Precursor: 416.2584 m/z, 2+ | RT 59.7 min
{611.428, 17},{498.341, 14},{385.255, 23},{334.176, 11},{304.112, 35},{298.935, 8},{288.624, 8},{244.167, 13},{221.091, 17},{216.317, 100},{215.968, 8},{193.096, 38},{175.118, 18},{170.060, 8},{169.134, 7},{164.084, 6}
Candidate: GYLLPLR
Confidence in the match: near certain, 99%
Theoretical neutral mass: 830.5014 Da
Error: +1.0 ppm
Intensity explained: 42%
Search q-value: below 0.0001
Source protein: Synaptotagmin-like protein 4 (SYTL4, A0A3Q1LN74)
Observed mass: 830.502 Da
Residues the ladder does not order: G1-Y2, P5-L6
Explained peaks:
{611.428, 17} y5,{498.341, 14} y4,{385.255, 23} y3,{334.176, 11} b3,{304.112, 35} none,{298.935, 8} none,{288.624, 8} none,{244.167, 13} none,{221.091, 17} b2,{216.317, 100} none,{215.968, 8} none,{193.096, 38} a2,{175.118, 18} y1,{170.060, 8} none,{169.134, 7} none,{164.084, 6} none

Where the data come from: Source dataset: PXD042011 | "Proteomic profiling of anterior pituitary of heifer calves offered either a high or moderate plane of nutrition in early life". Source organism: Bos taurus. Sample details: material: anterior pituitary; time: 21 weeks of age. Digest: trypsin. Instrument = Q Exactive HF; fragmentation = HCD.